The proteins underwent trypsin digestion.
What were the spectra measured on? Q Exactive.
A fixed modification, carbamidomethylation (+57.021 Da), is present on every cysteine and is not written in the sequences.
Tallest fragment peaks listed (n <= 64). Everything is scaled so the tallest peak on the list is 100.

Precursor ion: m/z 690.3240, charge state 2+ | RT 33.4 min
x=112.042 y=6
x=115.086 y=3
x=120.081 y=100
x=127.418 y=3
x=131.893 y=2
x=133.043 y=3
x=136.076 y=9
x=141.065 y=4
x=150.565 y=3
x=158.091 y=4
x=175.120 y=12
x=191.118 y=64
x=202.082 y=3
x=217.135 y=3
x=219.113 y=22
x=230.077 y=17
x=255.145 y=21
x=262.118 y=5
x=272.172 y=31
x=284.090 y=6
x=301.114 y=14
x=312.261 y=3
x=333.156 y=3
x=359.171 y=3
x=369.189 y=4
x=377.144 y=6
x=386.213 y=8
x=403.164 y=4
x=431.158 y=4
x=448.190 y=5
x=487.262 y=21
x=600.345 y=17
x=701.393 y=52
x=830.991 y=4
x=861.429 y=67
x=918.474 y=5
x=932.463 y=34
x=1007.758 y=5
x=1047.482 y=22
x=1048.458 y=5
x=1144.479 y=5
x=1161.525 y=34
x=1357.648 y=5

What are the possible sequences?
* AFNDACTLTNPR, 99%

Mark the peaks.
imm F: 120.081
imm C(cam): 133.043
y1-NH3: 158.091
y1: 175.120
a2: 191.118
int. ND-CO: 202.082
b2: 219.113
int. ND: 230.077
y2-NH3: 255.145
int. FN: 262.118
y2: 272.172
int. NDA: 301.114
b3: 333.156
y3-NH3: 369.189
int. FND: 377.144
y3: 386.213
b4-NH3: 431.158
b4: 448.190
y4: 487.262
y5: 600.345
y6: 701.393
y7: 861.429
y8: 932.463
y9: 1047.482
y10: 1161.525

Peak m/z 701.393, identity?
The ion y6 accounts for m/z 701.393: the last 6 residues (TLTNPR), charge 1+.

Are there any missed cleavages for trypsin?
None were missed.

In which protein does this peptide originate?
Alcohol dehydrogenase iron-type/glycerol dehydrogenase GldA domain-containing protein (HMPREF9195_01532, A0AA87TG55, Treponema medium), residues 351 to 362; number of other genes with the same peptide: 1.